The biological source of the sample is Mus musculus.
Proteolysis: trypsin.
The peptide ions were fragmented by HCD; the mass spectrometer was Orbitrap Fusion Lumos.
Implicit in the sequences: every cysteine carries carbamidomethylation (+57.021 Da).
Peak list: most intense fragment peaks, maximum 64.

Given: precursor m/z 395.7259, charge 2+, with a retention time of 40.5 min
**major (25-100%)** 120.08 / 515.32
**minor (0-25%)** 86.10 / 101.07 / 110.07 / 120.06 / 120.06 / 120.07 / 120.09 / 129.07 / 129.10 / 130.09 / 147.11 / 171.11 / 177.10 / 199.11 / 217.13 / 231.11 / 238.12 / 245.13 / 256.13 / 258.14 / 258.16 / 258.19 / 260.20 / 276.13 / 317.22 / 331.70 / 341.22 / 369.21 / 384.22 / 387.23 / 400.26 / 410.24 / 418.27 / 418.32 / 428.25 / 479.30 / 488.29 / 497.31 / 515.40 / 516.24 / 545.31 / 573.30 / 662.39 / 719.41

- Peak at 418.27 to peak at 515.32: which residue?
  Peak-to-peak difference 97.05; matches proline (P), residue mass 97.05.

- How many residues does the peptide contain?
  The peptide is 8 residues long.

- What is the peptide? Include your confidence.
  AGFPTGLK [99%]

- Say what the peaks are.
  L/I immonium 86.10 | a2 101.07 | F immonium 120.08 | b2 129.07 | y1-H2O 129.10 | y1-NH3 130.09 | y1 147.11 | internal-GL 171.11 | internal-PT 199.11 | internal-FP-CO 217.13 | internal-PTG-H2O 238.12 | internal-FP 245.13 | internal-PTG 256.13 | y5++ 258.16 | y2 260.20 | b3 276.13 | y3 317.22 | y6++ 331.70 | internal-PTGL 369.21 | y4-H2O 400.26 | y4 418.27 | y5-H2O 497.31 | y5 515.32 | y6 662.39 | y7 719.41

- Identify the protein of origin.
  NADH dehydrogenase [ubiquinone] flavoprotein 1, mitochondrial (Ndufv1, Q91YT0), residues 91 to 98.